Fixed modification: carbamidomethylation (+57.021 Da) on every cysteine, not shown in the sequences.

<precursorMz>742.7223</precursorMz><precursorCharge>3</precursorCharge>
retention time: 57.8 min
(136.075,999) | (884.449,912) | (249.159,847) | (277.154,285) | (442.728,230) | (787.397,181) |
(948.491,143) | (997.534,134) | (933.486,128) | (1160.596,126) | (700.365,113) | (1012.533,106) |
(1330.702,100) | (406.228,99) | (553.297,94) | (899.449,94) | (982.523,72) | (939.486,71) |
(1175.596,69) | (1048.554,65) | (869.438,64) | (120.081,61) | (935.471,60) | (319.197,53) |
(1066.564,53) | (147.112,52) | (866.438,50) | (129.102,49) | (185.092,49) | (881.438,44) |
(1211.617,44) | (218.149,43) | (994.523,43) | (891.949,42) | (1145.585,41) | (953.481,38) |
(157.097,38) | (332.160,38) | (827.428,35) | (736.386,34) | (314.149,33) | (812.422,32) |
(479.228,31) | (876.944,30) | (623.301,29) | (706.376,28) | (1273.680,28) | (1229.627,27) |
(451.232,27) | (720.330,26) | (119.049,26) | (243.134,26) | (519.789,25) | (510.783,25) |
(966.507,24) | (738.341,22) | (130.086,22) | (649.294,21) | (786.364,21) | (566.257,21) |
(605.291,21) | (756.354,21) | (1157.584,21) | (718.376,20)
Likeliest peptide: YIIESK[Hex]GLYLPSFFSTAK (0.90)
PTMs: a hexose on K6
Monoisotopic mass: 2225.1508 Da
Mass error: -2.6 ppm
Bond coverage: 13 of 17
Precursor neutral mass: 2225.145 Da
Peak assignments: 147.112 y1 +K; 218.149 y2 +A; 319.197 y3 +T; 406.228 y4 +S; 553.297 y5 +F; 700.365 y6 +F; 787.397 y7 +S; 884.449 y8 +P; 442.728 y8++; 997.534 y9 +L; 1160.596 y10 +Y; 1273.680 y11 +L; 1330.702 y12 +G; 277.154 b2 +YI; 953.481 b7; 1066.564 b8 +L; 1229.627 b9 +Y; 129.102 y1-H2O; 130.086 y1-NH3; 866.438 y8-H2O; 966.507 y16-H2O++; 935.471 b7-H2O; 1048.554 b8-H2O; 1211.617 b9-H2O; 249.159 a2; 157.097 internal PS-CO; 185.092 internal PS; 243.134 internal IE; 314.149 internal PSF-H2O; 332.160 internal PSF; 479.228 internal PSFF; 566.257 internal PSFFS; 120.081 imm. F; 136.075 imm. Y

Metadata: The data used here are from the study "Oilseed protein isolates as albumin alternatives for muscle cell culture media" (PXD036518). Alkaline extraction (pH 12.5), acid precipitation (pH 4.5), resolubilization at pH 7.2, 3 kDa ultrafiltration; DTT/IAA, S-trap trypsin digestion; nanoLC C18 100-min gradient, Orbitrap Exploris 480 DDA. The proteins underwent trypsin digestion. Run on Orbitrap Exploris 480, fragmented with HCD.